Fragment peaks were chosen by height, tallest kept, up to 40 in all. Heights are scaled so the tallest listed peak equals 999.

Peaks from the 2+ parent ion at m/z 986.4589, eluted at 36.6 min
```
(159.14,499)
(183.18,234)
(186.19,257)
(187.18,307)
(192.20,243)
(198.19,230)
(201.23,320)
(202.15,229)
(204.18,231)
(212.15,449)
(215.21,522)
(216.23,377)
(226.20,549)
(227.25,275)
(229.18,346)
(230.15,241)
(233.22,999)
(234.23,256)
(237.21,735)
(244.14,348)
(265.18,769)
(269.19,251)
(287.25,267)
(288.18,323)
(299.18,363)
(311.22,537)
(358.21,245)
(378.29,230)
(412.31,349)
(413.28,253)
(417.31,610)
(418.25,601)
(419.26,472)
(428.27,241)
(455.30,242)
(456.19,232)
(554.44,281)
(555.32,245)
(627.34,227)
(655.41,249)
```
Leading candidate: DKPNVTWNGDANTYYTL - 0.80
Measured neutral mass: 1970.903 Da
Peak assignments:
- immonium W, 159.14
- b2-H2O, 226.20
- y2, 233.22
- b2, 244.14
- y3-H2O, 378.29
- b4, 455.30
- b5, 554.44
- a6, 627.34
- b6, 655.41

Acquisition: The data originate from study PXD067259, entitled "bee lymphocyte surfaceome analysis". The sample is from Apis mellifera. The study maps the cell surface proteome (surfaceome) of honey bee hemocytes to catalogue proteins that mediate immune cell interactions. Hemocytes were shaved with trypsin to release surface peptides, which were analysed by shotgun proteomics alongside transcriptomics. Recorded for this sample: material: hemocytes; extract: cell-surface tryptic shaving peptides. The digesting enzyme was trypsin. The mass spectrometer used was Orbitrap Exploris 240, with HCD as the fragmentation method. Low-resolution MS/MS; allow 0.5 m/z on fragment masses.